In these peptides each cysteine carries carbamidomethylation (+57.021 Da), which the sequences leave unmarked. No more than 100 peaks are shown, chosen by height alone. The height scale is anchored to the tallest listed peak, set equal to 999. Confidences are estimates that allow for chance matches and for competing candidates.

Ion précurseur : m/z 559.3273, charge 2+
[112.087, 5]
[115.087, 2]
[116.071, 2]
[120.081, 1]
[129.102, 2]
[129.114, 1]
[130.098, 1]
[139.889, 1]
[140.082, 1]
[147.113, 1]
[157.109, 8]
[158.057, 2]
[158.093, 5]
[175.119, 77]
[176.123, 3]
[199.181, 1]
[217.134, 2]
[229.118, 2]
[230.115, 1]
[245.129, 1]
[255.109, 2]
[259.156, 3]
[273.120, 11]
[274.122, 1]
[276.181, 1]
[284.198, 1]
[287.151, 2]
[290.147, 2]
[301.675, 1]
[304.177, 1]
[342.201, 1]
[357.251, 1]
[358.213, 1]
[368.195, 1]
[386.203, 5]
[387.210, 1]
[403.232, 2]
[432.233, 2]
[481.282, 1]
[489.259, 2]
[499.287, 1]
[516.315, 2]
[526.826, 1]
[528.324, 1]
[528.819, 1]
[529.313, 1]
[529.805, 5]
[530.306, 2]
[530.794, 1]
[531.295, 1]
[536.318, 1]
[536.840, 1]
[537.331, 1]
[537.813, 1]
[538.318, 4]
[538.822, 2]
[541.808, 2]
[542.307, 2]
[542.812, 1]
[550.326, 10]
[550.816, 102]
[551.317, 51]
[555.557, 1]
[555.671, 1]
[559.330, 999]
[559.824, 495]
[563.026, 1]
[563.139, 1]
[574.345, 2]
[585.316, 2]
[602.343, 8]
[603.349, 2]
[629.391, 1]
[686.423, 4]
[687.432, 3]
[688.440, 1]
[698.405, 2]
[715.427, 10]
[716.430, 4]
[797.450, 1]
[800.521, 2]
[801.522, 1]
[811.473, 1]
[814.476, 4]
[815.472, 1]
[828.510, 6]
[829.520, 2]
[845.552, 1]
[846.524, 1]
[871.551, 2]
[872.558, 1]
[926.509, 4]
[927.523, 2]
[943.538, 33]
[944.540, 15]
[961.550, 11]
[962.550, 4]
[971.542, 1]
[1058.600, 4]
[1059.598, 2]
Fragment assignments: parent^2 at 559.330; parent-NH3^2 at 550.816; y1 at 175.119; parent-NH3^2+i at 551.317; b8 at 943.538; b8+i at 944.540; y2-NH3 at 273.120; y8 at 961.550; b6 at 715.427; parent-H2O^2 at 550.326; y1-H2O at 157.109; b5 at 602.343; b7 at 828.510; y3-NH3 at 386.203; imm(R-NH3) at 112.087; y1-NH3 at 158.093; b8-NH3 at 926.509; y8+i at 962.550; y7 at 814.476; y6 at 686.423; b6+i at 716.430; y1+i at 176.123; a6 at 687.432; b7+i at 829.520; y2 at 290.147; a7 at 800.521; b6-NH3 at 698.405; b5-NH3 at 585.316; b4 at 489.259; y4 at 516.315; b2-NH3 at 287.151; int. LD at 229.118; b5+i at 603.349; b3 at 432.233; y3 at 403.232; a5 at 574.345; b2 at 304.177; b4^2 at 245.129; y4-NH3 at 499.287; b5^2 at 301.675; y7-NH3 at 797.450; imm(F) at 120.081; y3-NH3+i at 387.210; int. LLD at 342.201; b6^2 at 358.213; a7+i at 801.522; y8^2 at 481.282; a2 at 276.181; y2-NH3+i at 274.122; a6+i at 688.440; a1 at 129.114; int. GLL at 284.198
Top candidate: RFQGLLLDR 0.99
Molecular formula: C50H84N16O13
Calculated monoisotopic mass: 1116.6404 Da
Explained intensity: 72%
Cleavages seen: 8 of 8
Stretches of unproven order: none

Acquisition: Sample conditions: run type: standard. Method used for fragmentation: HCD. Sample: chemically synthesised peptides.